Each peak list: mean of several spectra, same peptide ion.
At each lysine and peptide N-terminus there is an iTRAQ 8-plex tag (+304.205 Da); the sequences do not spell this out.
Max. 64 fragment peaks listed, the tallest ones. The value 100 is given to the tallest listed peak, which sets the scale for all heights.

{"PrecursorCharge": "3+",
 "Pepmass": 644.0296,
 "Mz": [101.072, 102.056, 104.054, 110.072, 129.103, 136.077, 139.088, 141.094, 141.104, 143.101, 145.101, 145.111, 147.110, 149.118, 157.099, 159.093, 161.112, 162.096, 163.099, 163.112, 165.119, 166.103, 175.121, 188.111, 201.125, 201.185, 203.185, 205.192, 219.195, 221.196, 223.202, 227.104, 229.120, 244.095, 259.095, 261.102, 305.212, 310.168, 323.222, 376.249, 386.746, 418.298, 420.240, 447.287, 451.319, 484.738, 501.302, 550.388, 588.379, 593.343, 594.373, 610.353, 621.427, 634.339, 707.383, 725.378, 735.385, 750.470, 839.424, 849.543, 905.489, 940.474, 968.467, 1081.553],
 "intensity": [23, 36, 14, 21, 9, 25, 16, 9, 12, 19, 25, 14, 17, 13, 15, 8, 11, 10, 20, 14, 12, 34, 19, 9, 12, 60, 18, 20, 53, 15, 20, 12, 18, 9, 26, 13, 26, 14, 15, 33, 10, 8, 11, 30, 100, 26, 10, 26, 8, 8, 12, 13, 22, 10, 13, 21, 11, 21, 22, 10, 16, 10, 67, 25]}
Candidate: AAYDNELVEAVK [very strong]
Modifications: only the fixed ones; Molecular formula: C72[13C]14H140N20[15N]2O27; Monoisotopic mass: 1929.0669 Da; Bonds covered: 11 of 11; Source protein: Probable L,D-transpeptidase YcbB (ycbB, P22525)
Interpreted peaks:
| m/z | ion |
|---|---|
| 102.056 | imm. E |
| 136.077 | imm. Y |
| 305.212 | intact tag |
| 376.249 | b1 |
| 447.287 | b2 |
| 451.319 | y1 |
| 550.388 | y2 |
| 610.353 | b3 |
| 621.427 | y3 |
| 725.378 | b4 |
| 750.470 | y4 |
| 839.424 | b5 |
| 849.543 | y5 |
| 940.474 | a6 |
| 968.467 | b6 |
| 1081.553 | b7 |

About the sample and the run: Sample from Escherichia coli. Fragmentation was carried out by HCD.